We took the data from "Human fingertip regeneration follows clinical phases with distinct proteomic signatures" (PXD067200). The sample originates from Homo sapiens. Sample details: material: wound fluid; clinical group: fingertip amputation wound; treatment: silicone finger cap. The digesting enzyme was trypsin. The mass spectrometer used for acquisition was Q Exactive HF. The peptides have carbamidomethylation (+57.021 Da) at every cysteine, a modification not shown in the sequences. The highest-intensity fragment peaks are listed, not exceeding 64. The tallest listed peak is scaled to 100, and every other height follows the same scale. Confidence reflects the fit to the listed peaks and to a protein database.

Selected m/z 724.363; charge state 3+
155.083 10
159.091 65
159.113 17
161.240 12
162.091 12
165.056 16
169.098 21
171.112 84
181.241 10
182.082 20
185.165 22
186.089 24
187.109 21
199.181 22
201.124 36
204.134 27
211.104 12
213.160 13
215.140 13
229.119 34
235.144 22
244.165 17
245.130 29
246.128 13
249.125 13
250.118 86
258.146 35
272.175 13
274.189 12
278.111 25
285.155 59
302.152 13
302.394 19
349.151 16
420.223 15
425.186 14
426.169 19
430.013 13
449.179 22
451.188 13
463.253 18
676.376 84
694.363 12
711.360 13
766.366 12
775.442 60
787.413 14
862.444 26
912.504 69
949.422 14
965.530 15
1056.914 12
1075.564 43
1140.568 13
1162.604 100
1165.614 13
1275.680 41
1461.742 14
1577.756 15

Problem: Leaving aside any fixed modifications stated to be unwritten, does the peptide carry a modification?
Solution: No modification to report.

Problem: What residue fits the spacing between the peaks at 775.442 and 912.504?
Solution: Difference 137.062, in line with histidine (H) (residue mass 137.059).

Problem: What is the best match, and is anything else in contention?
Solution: VANYFDWISYHVGRPFIS [99%]

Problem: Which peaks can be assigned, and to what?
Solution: 463.253 -> y4 | 676.376 -> y6 | 775.442 -> y7 | 912.504 -> y8 | 1075.564 -> y9 | 1162.604 -> y10 | 1275.680 -> y11 | 1461.742 -> y12 | 171.112 -> b2 | 285.155 -> b3 | 201.124 -> y2-H2O | 186.089 -> internal AN | 245.130 -> internal PF | 250.118 -> internal NY-CO | 278.111 -> internal NY | 349.151 -> internal ANY | 449.179 -> internal FDW | 159.091 -> Imm-W

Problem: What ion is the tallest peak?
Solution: At m/z 1162.604 the ion is y10, which denotes the last 10 residues (SYHVGRPFIS), charge 1+.